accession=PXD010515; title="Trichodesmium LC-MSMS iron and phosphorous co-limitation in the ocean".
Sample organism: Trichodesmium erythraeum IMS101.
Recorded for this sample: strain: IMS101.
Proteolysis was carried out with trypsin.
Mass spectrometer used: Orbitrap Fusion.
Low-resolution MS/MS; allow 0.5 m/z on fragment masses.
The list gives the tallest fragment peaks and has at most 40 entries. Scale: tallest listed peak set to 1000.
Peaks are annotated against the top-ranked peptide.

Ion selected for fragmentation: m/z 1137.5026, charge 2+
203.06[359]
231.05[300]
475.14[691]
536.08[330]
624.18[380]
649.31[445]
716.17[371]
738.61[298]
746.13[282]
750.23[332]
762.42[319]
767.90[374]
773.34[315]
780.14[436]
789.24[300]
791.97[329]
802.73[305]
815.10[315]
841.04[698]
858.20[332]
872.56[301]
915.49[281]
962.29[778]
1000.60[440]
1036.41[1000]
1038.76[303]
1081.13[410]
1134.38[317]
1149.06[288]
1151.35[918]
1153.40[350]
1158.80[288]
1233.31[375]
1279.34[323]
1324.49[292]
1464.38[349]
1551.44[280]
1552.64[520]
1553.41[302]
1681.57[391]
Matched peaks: 1036.41 y10; 1151.35 y11; 841.04 y16++; 649.31 y6; 780.14 y7; 203.06 a2; 1464.38 y14; 536.08 y5; 1279.34 y12; 231.05 b2; 1551.44 y15
Likeliest peptide: VMSYIESGQQDGAQMLC(+57.02)GGSR (prob. 99%)
Mass error: +1.4 ppm; Matched intensity: 34%; Backbone bonds with an ion: 10 of 20; Source protein: Aldehyde dehydrogenase (Acceptor) (Tery_2599, Q111M9); Organism: Trichodesmium erythraeum; Order taken from the database: V1-M2, S3-I5, G8-Q9, G12-Q14, C17-R21